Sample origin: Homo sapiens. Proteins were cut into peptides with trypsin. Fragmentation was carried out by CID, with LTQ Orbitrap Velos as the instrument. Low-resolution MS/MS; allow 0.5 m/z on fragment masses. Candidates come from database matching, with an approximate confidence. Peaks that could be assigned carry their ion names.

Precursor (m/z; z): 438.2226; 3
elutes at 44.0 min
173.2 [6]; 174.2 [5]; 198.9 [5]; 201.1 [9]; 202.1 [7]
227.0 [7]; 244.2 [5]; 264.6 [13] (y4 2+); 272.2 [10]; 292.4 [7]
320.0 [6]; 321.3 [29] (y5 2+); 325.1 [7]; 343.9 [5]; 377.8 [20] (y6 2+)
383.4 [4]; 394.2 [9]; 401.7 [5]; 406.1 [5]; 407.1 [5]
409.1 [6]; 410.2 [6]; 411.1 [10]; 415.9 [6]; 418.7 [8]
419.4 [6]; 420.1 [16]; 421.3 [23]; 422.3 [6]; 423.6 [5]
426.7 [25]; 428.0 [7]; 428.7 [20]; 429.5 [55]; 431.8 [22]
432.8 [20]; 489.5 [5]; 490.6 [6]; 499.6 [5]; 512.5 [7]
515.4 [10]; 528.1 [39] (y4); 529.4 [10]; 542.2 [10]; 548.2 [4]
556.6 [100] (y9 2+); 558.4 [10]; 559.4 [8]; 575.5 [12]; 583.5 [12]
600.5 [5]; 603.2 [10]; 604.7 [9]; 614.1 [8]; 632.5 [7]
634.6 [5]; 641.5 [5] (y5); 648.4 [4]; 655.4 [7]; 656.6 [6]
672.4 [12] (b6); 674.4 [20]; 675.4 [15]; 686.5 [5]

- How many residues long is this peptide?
  11 residues long.

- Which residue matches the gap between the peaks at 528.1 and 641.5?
  Observed difference: 113.4. Matching residue: leucine or isoleucine (L/I). Residue mass: 113.1.

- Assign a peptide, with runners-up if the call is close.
  SNDELLLPHM(ox)K (good, 90%)

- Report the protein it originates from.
  Glutamine and serine-rich protein 1 (QSER1, Q2KHR3), residues 1572 to 1582.

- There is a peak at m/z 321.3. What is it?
  The peak at m/z 321.3 is assigned to y5 2+, which represents the last 5 residues (LPHMK), charge 2+.